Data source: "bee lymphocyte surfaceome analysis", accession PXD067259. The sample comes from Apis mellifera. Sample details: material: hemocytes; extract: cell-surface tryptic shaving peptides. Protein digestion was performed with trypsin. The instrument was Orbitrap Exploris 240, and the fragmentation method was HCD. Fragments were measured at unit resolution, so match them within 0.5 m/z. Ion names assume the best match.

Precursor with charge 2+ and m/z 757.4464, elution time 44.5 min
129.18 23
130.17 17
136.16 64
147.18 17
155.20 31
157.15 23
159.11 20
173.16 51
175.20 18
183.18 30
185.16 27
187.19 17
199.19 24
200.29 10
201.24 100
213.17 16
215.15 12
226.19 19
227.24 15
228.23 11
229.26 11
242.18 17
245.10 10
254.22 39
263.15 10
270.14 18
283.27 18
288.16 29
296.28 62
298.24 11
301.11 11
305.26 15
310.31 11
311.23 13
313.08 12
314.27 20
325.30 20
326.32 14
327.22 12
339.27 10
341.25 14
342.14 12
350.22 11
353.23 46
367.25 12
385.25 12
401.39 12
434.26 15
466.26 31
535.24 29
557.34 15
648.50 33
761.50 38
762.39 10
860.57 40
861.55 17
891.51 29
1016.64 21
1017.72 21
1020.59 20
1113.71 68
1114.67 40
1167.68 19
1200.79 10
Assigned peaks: {"129.18": "y1-H2O", "147.18": "y1", "173.16": "a2", "183.18": "b2-H2O", "201.24": "b2", "288.16": "y3-NH3", "296.28": "b3-H2O", "305.26": "y3", "314.27": "b3", "401.39": "b4", "434.26": "y4", "535.24": "y5", "557.34": "y11(2+)", "648.50": "y6", "761.50": "y7", "762.39": "y7 isotope", "860.57": "y8", "861.55": "y8 isotope", "1016.64": "y10", "1113.71": "y11", "1114.67": "y11 isotope", "1200.79": "y12"}
Best hit: ISLSPGVVILTESAK
P(correct): 0.99
PTMs: none
Molecular formula: C68H120N16O22
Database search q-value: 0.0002
Protein match: Prominin-like protein isoform X1 (LOC726582, A0A7M7MTA4)
Position in protein: 665-679
Residues the ladder does not order: I1-S2, G6-V7, S13-A14